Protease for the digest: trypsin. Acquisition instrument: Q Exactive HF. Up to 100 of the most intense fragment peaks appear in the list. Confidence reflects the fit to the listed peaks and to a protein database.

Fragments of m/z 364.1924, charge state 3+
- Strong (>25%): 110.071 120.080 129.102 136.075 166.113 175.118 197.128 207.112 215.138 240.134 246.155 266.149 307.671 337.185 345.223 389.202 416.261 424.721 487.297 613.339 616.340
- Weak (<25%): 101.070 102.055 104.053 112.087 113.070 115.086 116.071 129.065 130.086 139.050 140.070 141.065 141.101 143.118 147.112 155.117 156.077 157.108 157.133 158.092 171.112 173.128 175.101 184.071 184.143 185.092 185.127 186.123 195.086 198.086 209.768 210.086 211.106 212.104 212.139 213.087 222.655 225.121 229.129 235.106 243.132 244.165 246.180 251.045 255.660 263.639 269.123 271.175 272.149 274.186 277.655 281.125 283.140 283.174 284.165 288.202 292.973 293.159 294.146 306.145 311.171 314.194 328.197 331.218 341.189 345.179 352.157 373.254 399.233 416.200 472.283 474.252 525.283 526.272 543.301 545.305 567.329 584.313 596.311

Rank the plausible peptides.
* ELAYAPDRR [very strong, 99%]

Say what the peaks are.
* 175.118 = y1
* 331.218 = y2
* 166.113 = y2^2
* 543.301 = y4
* 272.149 = y4^2
* 307.671 = y5^2
* 389.202 = y6^2
* 424.721 = y7^2
* 243.132 = b2
* 157.108 = y1-H2O
* 158.092 = y1-NH3
* 314.194 = y2-NH3
* 525.283 = y4-H2O
* 526.272 = y4-NH3
* 263.639 = y4-NH3^2
* 225.121 = b2-H2O
* 102.055 = a1
* 215.138 = a2
* 306.145 = internal-AYA
* 112.087 = imm. R-NH3
* 136.075 = imm. Y

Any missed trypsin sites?
Total missed: 1 (after R8).

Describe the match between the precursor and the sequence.
The calculated m/z is 364.1928, so the error is -1.2 ppm.

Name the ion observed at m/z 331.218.
For m/z 331.218, the assignment is y2: the last 2 residues (RR), charge 1+.

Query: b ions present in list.
b2.